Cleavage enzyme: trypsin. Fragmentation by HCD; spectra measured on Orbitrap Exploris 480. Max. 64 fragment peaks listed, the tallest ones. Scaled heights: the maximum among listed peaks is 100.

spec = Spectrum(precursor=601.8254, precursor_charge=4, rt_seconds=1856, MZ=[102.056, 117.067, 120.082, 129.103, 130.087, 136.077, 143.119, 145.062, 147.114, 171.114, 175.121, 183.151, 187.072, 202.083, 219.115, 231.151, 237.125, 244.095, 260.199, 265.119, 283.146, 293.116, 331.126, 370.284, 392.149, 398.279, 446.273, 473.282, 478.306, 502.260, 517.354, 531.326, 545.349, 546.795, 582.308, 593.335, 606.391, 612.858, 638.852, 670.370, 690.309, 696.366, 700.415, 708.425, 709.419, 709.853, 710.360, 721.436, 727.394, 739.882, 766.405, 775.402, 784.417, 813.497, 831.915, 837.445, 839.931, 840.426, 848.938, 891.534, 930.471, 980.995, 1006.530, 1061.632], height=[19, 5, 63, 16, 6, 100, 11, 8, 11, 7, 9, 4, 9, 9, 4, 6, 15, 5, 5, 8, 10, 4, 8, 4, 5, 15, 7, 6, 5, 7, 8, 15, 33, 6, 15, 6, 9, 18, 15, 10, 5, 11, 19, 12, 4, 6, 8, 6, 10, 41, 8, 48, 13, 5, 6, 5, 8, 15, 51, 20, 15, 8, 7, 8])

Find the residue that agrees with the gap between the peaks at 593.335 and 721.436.
The residue matching the gap of 128.101 is lysine (K), residue mass 128.095.

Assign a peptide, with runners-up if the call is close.
KVAVFYENNDYGIGLKDAFIK
Posterior probability: 99%

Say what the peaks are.
immonium E 102.056 | immonium F 120.082 | y1-H2O 129.103 | y1-NH3 130.087 | immonium Y 136.077 | int(VA-CO) 143.119 | y1 147.114 | int(VA) 171.114 | int(DA) 187.072 | int(AF) 219.115 | int(EN) 244.095 | y2 260.199 | int(YE-CO) 265.119 | int(YE) 293.116 | a4 370.284 | b4 398.279 | y8²⁺ 446.273 | y4 478.306 | a5 517.354 | y10²⁺ 531.326 | b5 545.349 | y5 593.335 | y11²⁺ 612.858 | y12²⁺ 670.370 | y6 721.436 | y13²⁺ 727.394 | y14-H2O²⁺ 775.402 | y14²⁺ 784.417 | y15-H2O²⁺ 839.931 | y15-NH3²⁺ 840.426 | y15²⁺ 848.938 | y8 891.534 | y16²⁺ 930.471 | y10 1061.632

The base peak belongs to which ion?
You are looking at immonium Y at m/z 136.077, which corresponds to the immonium ion of tyrosine.

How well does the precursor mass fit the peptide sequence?
A theoretical m/z of 601.8191 puts the error at +10.4 ppm.

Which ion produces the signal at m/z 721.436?
The m/z 721.436 peak is y6, meaning the last 6 residues (KDAFIK), charge 1+.

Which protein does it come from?
Branched chain amino acid ABC transporter substrate-binding protein (C3Y92_10800, A0A4P6HKD2, Solidesulfovibrio carbinolicus), residues 175 to 195.